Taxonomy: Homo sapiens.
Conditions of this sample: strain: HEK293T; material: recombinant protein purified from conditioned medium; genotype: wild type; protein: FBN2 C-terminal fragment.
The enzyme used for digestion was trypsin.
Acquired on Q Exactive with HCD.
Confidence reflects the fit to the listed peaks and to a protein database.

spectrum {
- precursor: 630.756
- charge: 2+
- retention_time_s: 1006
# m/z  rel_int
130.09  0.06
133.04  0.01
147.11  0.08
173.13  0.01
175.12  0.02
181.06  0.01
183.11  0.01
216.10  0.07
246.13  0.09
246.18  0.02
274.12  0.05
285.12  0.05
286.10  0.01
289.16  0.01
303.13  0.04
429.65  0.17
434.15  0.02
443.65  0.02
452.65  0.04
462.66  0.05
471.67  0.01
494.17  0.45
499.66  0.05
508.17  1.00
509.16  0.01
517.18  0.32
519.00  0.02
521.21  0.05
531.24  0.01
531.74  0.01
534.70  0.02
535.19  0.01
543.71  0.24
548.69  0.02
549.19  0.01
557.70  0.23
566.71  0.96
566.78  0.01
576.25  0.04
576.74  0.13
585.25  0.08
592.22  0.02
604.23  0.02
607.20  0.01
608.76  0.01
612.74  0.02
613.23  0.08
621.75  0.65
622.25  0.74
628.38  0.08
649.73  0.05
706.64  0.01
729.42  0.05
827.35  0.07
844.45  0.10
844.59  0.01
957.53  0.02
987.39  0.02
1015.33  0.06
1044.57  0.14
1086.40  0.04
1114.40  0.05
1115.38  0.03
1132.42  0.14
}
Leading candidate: no confident match